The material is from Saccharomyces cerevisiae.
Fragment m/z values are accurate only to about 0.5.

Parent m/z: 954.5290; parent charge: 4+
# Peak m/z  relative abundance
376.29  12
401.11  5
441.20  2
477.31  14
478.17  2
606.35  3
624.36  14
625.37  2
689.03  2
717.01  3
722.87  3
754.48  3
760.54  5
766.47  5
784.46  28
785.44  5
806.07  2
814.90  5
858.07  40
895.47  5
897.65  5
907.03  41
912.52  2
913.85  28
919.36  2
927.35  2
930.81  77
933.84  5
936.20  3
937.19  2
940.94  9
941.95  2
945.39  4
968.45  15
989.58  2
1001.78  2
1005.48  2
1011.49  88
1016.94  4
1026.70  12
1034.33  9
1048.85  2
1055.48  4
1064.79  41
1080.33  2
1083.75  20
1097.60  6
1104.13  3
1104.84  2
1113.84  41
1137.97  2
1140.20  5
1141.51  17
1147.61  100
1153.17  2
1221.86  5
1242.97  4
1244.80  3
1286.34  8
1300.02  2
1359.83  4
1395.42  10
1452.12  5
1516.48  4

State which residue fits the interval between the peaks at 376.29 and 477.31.
Spacing 101.02 -> threonine (T), residue mass 101.05.

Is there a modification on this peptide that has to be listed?
Yes, this peptide has a TMT 6/10/11-plex tag on the N-terminus, a TMT 6/10/11-plex tag on K2, carbamidomethylation on C24 and a TMT 6/10/11-plex tag on K27.

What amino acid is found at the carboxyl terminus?
Lysine, written K.

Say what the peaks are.
376.29 y1, 477.31 y2, 478.17 y2 isotope, 606.35 y3-H2O, 624.36 y3, 625.37 y3 isotope, 766.47 y4-H2O, 784.46 y4, 785.44 y4 isotope, 858.07 b19+++, 895.47 y5-H2O, 907.03 b20+++, 912.52 b4-NH3, 930.81 y22+++ or b21+++, 968.45 b22+++, 1011.49 b23+++, 1026.70 b5, 1064.79 b24+++, 1083.75 b16++, 1097.60 y7, 1113.84 b25+++, 1140.20 b17++, 1141.51 b26-H2O+++, 1147.61 b26+++, 1221.86 b18++, 1244.80 y8, 1286.34 b19++, 1359.83 b20++, 1395.42 y22++ or b21++, 1516.48 b23++

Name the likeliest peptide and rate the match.
(+229.16)-VK(+229.16)DQPLIRPINSSASTLYEFALEC(+57.02)FTK(+229.16)
Certainty: 99%
Next best: none close

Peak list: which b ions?
b5, b16, b17, b18, b19, b20, b22, b23, b24, b25 and b26.

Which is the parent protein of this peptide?
Long-chain-fatty-acid--CoA ligase 4 (FAA4, P47912), residues 26 to 52.

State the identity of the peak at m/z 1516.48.
m/z 1516.48 represents b23++, namely the first 23 residues (VKDQPLIRPINSSASTLYEFALE), charge 2+.

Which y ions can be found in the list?
y1, y2, y3, y4, y7 and y8.